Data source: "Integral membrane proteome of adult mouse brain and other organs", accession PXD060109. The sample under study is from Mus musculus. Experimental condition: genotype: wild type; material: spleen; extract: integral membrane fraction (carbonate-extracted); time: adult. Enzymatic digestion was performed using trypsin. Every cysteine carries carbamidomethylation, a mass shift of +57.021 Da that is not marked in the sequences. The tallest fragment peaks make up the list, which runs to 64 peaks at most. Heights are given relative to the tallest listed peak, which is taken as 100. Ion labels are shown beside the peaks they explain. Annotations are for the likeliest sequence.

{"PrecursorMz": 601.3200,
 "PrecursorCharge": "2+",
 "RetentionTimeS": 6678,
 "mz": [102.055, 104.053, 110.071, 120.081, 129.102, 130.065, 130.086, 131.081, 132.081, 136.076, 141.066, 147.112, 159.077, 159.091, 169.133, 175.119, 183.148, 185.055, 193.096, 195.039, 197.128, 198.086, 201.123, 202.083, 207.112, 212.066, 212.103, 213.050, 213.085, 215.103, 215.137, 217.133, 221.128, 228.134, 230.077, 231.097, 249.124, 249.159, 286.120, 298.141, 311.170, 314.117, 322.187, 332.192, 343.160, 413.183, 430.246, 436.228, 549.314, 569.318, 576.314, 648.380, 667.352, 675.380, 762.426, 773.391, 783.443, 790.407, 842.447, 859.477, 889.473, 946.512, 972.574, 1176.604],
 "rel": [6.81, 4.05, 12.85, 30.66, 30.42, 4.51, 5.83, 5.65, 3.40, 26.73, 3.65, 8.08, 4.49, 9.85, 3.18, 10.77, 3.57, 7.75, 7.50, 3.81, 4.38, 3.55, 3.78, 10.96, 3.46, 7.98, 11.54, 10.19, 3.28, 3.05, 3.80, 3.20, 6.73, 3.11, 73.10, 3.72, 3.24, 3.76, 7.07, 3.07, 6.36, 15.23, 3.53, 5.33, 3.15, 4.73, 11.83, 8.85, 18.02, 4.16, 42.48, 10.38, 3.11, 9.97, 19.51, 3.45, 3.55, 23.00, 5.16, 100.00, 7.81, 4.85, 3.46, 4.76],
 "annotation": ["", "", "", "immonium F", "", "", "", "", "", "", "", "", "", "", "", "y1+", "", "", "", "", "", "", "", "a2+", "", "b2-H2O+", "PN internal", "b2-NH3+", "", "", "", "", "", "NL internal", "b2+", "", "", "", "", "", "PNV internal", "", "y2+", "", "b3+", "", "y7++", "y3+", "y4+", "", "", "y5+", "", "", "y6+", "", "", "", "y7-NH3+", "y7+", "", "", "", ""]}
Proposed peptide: DNLPNVLNFR
Confidence in the match: very strong, 99%
Alternatives: none in contention
Mods: none; Theoretical neutral mass: 1200.6251 Da; Mass error: +0.3 ppm; Protein's organism: Mus musculus